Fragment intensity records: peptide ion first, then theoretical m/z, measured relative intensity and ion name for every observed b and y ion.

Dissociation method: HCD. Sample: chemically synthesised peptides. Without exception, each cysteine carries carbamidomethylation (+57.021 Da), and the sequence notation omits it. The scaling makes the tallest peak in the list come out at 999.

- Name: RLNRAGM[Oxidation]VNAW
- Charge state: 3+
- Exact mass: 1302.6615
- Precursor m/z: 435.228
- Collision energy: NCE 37
1. 205.097 ... 999 [y1]
2. 270.192 ... 62 [b2]
3. 270.672 ... 142 [b4(2+)]
4. 276.134 ... 215 [y2]
5. 306.190 ... 31 [b5(2+)]
6. 334.701 ... 865 [b6(2+)]
7. 384.235 ... 82 [b3]
8. 408.219 ... 839 [b7(2+)]
9. 457.753 ... 193 [b8(2+)]
10. 514.775 ... 766 [b9(2+)]
11. 550.293 ... 78 [b10(2+)]
12. 668.395 ... 29 [b6]
END

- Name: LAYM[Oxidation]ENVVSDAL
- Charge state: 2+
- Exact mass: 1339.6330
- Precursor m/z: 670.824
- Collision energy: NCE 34
1. 132.102 ... 723 [y1]
2. 185.128 ... 278 [b2]
3. 203.139 ... 793 [y2]
4. 348.192 ... 241 [b3]
5. 405.198 ... 318 [y4]
6. 495.227 ... 247 [b4]
7. 504.266 ... 68 [y5]
8. 624.270 ... 89 [b5]
9. 738.313 ... 559 [b6]
10. 837.381 ... 999 [b7]
11. 936.450 ... 95 [b8]
END

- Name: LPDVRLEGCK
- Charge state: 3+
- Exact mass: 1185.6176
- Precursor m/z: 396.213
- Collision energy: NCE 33
1. 147.113 ... 341 [y1]
2. 211.144 ... 15 [b2]
3. 307.143 ... 97 [y2]
4. 326.171 ... 8 [b3]
5. 364.165 ... 170 [y3]
6. 381.700 ... 20 [y6(2+)]
7. 431.234 ... 999 [y7(2+)]
8. 488.748 ... 539 [y8(2+)]
9. 493.208 ... 38 [y4]
10. 537.274 ... 471 [y9(2+)]
11. 581.341 ... 19 [b5]
12. 606.292 ... 52 [y5]
13. 762.393 ... 30 [y6]
14. 861.461 ... 64 [y7]
15. 976.488 ... 85 [y8]
END